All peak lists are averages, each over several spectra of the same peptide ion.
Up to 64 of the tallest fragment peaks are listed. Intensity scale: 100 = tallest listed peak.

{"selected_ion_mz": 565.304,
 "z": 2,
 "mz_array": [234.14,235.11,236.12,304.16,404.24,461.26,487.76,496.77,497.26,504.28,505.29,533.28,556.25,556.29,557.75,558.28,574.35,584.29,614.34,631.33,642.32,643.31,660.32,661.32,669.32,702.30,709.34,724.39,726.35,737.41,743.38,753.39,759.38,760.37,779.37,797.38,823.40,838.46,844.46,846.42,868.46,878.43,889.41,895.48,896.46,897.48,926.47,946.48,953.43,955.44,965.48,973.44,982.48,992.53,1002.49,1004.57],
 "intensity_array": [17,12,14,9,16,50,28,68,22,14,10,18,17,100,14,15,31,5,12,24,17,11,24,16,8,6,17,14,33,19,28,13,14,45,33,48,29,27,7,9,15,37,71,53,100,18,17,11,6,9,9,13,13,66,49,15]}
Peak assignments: 234.14 (y(2)) | 235.11 (b(2)) | 404.24 (y(4)) | 461.26 (y(5)) | 487.76 (y(10)-H2O^2) | 496.77 (y(10)^2) | 497.26 (y(10)^2+i) | 556.25 (b(5)) | 556.29 (parent-H2O^2) | 574.35 (y(6)) | 669.32 (b(6)) | 726.35 (b(7)) | 737.41 (y(7)) | 779.37 (b(8)-H2O) | 797.38 (b(8)) | 838.46 (y(8)) | 868.46 (a(9)) | 878.43 (b(9)-H2O) | 895.48 (y(9)) | 896.46 (b(9)) | 897.48 (b(9)+i) | 965.48 (b(10)-H2O) | 992.53 (y(10))
Leading candidate: HPGTYIGAVSK, 99%
Modifications: none; Elemental formula: C51H80N14O15; Intensity explained: 58%; Protein: Isoamylase SU1, chloroplastic (SU1, O22637); Position in protein: 250-260; Stretches of unproven order: S10-K11

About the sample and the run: Sample origin: Zea mays. Fragmentation method: CID.